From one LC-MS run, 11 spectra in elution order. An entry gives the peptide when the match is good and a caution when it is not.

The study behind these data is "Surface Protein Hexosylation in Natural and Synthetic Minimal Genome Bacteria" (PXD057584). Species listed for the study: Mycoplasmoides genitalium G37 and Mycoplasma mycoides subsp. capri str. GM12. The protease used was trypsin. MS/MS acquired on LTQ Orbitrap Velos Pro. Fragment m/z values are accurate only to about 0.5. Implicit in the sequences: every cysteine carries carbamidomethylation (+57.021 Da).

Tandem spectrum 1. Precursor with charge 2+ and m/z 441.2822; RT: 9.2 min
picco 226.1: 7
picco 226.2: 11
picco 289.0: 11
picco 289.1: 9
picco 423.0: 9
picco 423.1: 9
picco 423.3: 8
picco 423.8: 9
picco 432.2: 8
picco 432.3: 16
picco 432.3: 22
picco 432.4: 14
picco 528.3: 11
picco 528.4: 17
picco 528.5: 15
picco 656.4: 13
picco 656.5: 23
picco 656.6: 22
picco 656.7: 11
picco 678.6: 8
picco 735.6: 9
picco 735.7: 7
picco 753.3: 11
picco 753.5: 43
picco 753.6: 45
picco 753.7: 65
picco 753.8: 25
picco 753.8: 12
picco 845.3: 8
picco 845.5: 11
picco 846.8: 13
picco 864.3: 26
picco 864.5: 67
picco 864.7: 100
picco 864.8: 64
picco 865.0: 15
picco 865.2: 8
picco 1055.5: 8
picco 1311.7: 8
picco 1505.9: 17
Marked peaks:
y5: 528.4
y6 +K: 656.5
y7 +P: 753.7
b2 +KP: 226.2
b6: 678.6
b7 +G: 735.6
a4: 423.3
prec-18^2: 432.3
Best candidate: KPKPVQGK (confidence 0.90)
Elemental formula: C40H72N12O10
Bonds covered: 5 of 7
Observed mass: 880.550 Da

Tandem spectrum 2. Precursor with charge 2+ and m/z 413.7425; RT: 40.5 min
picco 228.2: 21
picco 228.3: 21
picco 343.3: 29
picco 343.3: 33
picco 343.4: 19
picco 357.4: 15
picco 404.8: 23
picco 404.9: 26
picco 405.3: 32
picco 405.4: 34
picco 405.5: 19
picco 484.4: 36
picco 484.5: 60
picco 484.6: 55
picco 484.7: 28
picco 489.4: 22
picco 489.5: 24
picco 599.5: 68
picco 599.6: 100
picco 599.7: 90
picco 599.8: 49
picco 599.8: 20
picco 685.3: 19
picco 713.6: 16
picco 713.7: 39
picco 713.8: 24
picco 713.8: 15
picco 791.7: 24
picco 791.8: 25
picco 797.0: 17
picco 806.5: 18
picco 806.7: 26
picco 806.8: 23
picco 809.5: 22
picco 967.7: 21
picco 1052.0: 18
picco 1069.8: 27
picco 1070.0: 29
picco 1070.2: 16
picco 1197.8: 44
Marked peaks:
y4: 484.5
y5 +D: 599.6
y6 +N: 713.7
y6^2: 357.4
b2 +IN: 228.3
b3 +D: 343.3
prec-18^2: 404.9
Best candidate: INDPVIR (confidence 0.85)
Elemental formula: C36H63N11O11
Bonds covered: 3 of 6
Observed mass: 825.470 Da

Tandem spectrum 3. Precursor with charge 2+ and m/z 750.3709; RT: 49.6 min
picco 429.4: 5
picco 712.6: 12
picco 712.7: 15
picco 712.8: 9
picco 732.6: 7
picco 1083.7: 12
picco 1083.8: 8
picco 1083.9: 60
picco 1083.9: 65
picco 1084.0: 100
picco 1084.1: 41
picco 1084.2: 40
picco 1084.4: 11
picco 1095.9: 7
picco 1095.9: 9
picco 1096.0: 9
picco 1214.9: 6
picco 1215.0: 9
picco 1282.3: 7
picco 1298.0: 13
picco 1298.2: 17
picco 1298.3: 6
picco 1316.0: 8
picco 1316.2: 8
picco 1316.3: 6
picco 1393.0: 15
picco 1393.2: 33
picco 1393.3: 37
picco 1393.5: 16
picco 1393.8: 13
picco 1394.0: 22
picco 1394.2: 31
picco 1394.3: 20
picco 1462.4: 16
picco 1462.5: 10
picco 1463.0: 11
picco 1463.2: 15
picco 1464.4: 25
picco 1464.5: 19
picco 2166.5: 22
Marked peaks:
y5: 429.4
y8 +PSV: 712.7
y11 +PCN: 1084.0
y12 +M: 1215.0
y13 +T: 1316.0
y13-18: 1298.0
Best candidate: IATMPCNPSVGGPAK (confidence 0.90)
Elemental formula: C63H106N18O20S2
Bonds covered: 5 of 14
Observed mass: 1498.727 Da

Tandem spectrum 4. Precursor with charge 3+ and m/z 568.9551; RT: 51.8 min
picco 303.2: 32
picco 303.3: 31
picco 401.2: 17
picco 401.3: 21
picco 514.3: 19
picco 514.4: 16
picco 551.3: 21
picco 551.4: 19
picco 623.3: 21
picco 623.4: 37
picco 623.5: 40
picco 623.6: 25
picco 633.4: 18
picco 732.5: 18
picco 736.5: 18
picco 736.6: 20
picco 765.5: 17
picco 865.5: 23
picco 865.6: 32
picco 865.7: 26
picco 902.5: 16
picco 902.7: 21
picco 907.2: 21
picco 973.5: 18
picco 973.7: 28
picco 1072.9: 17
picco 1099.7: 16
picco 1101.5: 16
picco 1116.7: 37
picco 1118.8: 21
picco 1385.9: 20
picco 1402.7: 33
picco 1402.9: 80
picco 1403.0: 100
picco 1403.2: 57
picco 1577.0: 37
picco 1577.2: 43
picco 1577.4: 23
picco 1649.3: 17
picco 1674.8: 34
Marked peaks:
y2 +QR: 303.2
y5 +TND: 633.4
y6 +V: 732.5
y14: 1577.2
b7: 765.5
b8 +H: 902.7
b9 +A: 973.7
b10 +V: 1072.9
b13 +TND: 1403.0
y3-17: 401.3
y4-18: 514.3
b13-17: 1385.9
Best candidate: KGFMTTVHAVTNDQR (confidence 0.90)
Elemental formula: C72H117N23O23S
Bonds covered: 6 of 14
Observed mass: 1703.843 Da

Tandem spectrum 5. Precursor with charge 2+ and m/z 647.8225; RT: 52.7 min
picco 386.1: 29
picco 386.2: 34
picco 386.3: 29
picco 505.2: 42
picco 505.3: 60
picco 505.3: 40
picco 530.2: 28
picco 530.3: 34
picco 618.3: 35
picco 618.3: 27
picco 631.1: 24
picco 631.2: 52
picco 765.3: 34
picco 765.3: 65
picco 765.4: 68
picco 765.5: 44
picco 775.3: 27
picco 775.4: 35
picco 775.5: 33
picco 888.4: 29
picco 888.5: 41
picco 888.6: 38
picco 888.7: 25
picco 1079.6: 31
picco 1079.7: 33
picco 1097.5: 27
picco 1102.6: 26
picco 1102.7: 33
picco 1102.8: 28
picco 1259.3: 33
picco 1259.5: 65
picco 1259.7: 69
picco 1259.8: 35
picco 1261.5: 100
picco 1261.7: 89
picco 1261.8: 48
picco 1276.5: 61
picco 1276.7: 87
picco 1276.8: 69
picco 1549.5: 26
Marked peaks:
y5: 505.3
y6 +I: 618.3
y7 +F: 765.4
y10 +SNI: 1079.7
b5: 530.3
b11-18: 1102.6
Best candidate: NTSNIFIGSGER (confidence 0.90)
Elemental formula: C54H87N17O20
Bonds covered: 4 of 11
Observed mass: 1293.630 Da

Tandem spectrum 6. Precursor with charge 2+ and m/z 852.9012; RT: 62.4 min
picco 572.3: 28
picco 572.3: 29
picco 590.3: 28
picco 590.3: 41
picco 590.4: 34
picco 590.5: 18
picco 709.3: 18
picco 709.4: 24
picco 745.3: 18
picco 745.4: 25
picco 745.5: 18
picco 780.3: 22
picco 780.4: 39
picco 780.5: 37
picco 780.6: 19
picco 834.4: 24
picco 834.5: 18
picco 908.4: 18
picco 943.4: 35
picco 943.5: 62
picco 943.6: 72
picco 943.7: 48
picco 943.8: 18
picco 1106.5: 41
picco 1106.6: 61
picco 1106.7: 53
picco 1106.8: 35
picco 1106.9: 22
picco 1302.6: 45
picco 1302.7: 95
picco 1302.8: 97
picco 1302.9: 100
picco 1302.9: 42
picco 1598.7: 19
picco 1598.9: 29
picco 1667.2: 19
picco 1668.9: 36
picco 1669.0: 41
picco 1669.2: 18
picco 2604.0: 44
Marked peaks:
y6: 709.4
y7 +A: 780.4
y8 +Y: 943.6
y9 +Y: 1106.6
y11 +PV: 1302.9
b7-17: 745.4
b8-17: 908.4
Best candidate: NSSNPVYYAQYATAR (confidence 0.90)
Elemental formula: C75H109N21O25
Bonds covered: 5 of 14
Observed mass: 1703.788 Da

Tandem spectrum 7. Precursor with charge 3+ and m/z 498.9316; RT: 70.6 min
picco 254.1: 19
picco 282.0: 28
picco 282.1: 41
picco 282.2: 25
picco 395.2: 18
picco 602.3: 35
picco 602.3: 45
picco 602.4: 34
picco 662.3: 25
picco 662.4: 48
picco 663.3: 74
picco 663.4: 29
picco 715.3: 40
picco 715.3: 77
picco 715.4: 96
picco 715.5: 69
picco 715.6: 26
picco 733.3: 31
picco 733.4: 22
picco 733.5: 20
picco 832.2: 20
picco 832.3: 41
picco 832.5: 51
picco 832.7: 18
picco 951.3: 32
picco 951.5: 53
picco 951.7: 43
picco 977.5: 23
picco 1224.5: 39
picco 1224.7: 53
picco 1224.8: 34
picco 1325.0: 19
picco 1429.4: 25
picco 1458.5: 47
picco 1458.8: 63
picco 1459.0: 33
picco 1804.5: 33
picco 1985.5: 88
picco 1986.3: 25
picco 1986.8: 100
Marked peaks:
y6: 663.3
b7: 733.3
b8 +V: 832.5
Best candidate: IGSTVQFVSSLDNK (confidence 0.60)
Observed mass: 1493.773 Da

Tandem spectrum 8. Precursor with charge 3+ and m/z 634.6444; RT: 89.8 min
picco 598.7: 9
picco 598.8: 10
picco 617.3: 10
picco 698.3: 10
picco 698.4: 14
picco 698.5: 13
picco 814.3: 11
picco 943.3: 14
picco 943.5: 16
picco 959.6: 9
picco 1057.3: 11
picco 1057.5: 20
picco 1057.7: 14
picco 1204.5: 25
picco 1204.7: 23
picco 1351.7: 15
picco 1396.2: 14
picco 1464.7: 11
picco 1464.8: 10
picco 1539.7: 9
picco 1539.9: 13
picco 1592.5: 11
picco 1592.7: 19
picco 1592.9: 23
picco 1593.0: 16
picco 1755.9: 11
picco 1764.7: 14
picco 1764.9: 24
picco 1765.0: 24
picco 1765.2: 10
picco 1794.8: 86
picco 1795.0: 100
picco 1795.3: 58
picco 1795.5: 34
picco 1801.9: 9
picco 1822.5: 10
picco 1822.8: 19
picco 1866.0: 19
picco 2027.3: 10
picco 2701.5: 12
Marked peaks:
y5: 698.4
y7 +NF: 959.6
y13: 1765.0
b6: 814.3
b7 +E: 943.5
b8 +N: 1057.5
b9 +F: 1204.5
b10 +F: 1351.7
b11 +L: 1464.7
b12 +Q: 1592.9
b13 +Y: 1755.9
Best candidate: HYRDEIENFFLQYK (confidence 0.99)
Elemental formula: C89H124N22O25
Bonds covered: 9 of 13
Observed mass: 1900.911 Da

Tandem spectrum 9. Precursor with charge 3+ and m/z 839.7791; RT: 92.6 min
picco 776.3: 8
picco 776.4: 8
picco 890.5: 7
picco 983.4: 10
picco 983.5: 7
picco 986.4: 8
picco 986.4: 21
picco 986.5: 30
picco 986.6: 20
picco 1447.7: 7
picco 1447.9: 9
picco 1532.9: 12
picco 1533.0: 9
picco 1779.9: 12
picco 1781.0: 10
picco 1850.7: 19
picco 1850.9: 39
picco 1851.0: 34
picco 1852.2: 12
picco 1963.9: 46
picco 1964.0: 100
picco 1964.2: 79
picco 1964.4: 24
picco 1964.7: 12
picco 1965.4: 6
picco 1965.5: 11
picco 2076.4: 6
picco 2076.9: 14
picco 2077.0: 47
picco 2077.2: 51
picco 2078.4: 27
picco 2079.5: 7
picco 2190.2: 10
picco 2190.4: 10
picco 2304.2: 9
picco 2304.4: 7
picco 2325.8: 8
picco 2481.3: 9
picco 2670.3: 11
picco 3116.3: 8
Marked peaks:
y7: 776.4
y9 +PL: 986.5
y13: 1447.9
y17: 1779.9
y17^2: 890.5
y18 +A: 1850.9
y19 +I: 1964.0
y20 +I: 2077.2
y21 +L: 2190.2
y22 +N: 2304.2
y17 13C: 1781.0
y20 13C: 2078.4
Best candidate: VNNLIIASGSTPNHLPLPGFDQGR (confidence 0.90)
Elemental formula: C111H177N33O34
Bonds covered: 9 of 23
Observed mass: 2516.315 Da

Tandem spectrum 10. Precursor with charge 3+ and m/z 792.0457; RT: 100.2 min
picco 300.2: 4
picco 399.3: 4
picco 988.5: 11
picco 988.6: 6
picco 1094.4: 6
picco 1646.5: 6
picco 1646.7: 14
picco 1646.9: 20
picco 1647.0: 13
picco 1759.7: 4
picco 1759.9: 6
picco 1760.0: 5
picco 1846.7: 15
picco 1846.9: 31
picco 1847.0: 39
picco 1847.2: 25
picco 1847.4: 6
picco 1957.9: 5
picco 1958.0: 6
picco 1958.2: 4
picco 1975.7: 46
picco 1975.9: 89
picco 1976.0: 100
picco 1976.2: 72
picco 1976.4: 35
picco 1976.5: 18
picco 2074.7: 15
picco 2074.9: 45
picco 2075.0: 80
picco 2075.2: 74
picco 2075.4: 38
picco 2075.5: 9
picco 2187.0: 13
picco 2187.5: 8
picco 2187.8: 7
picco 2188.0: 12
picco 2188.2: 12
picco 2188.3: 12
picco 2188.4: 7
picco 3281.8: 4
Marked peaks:
y13: 1646.9
y14 +L: 1759.9
y15 +S: 1847.0
y16 +E: 1976.0
y16^2: 988.5
y17 +V: 2075.0
y18 +L: 2188.3
y18^2: 1094.4
b3 +DAL: 300.2
b4 +V: 399.3
Best candidate: DALVESLYQAYTDNDWTNKK (confidence 0.90)
Elemental formula: C105H156N26O37
Bonds covered: 6 of 19
Observed mass: 2373.115 Da

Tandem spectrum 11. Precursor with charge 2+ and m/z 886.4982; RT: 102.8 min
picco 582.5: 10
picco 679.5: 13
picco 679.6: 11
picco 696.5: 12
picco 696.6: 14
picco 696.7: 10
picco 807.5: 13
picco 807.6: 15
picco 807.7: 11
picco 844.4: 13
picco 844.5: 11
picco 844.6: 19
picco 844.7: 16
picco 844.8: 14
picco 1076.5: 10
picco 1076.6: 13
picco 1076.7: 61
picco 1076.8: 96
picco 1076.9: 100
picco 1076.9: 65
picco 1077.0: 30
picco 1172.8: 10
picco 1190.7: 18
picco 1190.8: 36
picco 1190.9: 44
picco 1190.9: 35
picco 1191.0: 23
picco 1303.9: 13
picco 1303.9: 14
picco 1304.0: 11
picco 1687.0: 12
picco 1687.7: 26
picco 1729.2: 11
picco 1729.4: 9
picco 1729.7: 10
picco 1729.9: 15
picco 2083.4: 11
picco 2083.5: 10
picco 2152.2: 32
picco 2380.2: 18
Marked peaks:
y7: 807.6
y10 +PTA: 1076.9
y11 +N: 1190.9
y12 +L: 1303.9
b5: 582.5
b6 +N: 696.6
y11-18: 1172.8
b6-17: 679.5
Best candidate: LLEILNPTAATM(ox)DILK (confidence 0.90)
Elemental formula: C79H138N18O25S
Bonds covered: 4 of 15
Observed mass: 1770.982 Da